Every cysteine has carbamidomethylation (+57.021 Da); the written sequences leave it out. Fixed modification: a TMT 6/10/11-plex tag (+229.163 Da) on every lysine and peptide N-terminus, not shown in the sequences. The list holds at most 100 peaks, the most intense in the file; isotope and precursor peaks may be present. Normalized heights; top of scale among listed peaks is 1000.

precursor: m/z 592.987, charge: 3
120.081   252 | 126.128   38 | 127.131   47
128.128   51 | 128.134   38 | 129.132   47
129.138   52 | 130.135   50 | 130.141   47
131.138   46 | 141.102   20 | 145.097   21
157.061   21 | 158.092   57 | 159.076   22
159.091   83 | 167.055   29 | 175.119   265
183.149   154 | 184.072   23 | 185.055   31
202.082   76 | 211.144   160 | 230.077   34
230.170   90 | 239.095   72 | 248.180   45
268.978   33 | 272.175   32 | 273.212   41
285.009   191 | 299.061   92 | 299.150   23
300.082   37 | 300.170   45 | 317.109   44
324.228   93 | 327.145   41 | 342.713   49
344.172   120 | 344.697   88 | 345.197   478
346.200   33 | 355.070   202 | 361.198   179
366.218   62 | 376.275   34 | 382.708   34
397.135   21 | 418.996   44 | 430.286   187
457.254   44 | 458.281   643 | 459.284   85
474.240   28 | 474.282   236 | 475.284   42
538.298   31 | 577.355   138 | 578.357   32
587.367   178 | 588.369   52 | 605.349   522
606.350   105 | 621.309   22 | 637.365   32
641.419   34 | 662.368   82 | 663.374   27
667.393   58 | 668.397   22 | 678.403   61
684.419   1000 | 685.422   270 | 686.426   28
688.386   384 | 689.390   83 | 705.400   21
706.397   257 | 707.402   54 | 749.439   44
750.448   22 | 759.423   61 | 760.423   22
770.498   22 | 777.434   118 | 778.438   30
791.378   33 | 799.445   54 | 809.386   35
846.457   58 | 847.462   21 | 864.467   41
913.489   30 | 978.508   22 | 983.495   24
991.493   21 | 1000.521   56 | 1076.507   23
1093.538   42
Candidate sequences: {"DLFTASNDPLLWR": "99%"}
Modifications: only the fixed ones
Formula: C79[13C]4H126N19[15N]O23
Calculated monoisotopic mass: 1775.9409 Da
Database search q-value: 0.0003
Source protein: F-box only protein 7 (FBXO7, Q9Y3I1)
Residues: 361-373
Taxon: Homo sapiens
Measured neutral mass: 1775.939 Da
Order not shown by the fragments: none
Labelled peaks:
ion	m/z
y_1	175.119
y_2	361.198
y_3	474.282
y_4	587.367
y_5	684.419
y_5++	342.713
y_6	799.445
y_7	913.489
y_8	1000.521
b_1	345.197
b_2	458.281
b_3	605.349
b_4	706.397
b_5	777.434
b_6	864.467
b_7	978.508
b_8	1093.538
y_1-NH3	158.092
y_2-NH3	344.172
y_5-NH3	667.393
y_8-NH3	983.495
b_4-H2O	688.386
b_5-H2O	759.423
b_6-H2O	846.457
b_8-NH3	1076.507
a_2	430.286
a_3	577.355
a_4	678.403
a_5	749.439
int. AS	159.076
int. PL-CO	183.149
int. SN-H2O	184.072
int. SN	202.082
int. PL	211.144
int. ND	230.077
int. LW-CO	272.175
int. LW	300.170
int. SND	317.109
int. PLL	324.228
Imm-F	120.081
Imm-W	159.091
tag ion	230.170
reporter ion	126.128
reporter ion	127.131
reporter ion	128.128
reporter ion	128.134
reporter ion	129.132
reporter ion	129.138
reporter ion	130.135
reporter ion	130.141
reporter ion	131.138
b_1 13C	346.200
b_2 13C	459.284
y_3 13C	475.284
a_3 13C	578.357
y_4 13C	588.369
b_3 13C	606.350
y_5-NH3 13C	668.397
y_5 13C	685.422
y_5 13C2	686.426
b_4-H2O 13C	689.390
b_4 13C	707.402
a_5 13C	750.448
b_5-H2O 13C	760.423
b_5 13C	778.438
b_6-H2O 13C	847.462

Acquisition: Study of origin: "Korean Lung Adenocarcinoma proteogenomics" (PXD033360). The sample under study is from Homo sapiens. Sample conditions: material: lung tissue; clinical group: never-smoker lung adenocarcinoma without EGFR or ALK alteration; extract: tryptic peptides, high-pH reversed-phase fraction, global proteome; fraction: 5. Peptides were generated by digestion with trypsin. Instrument: Q Exactive (fragmentation by HCD).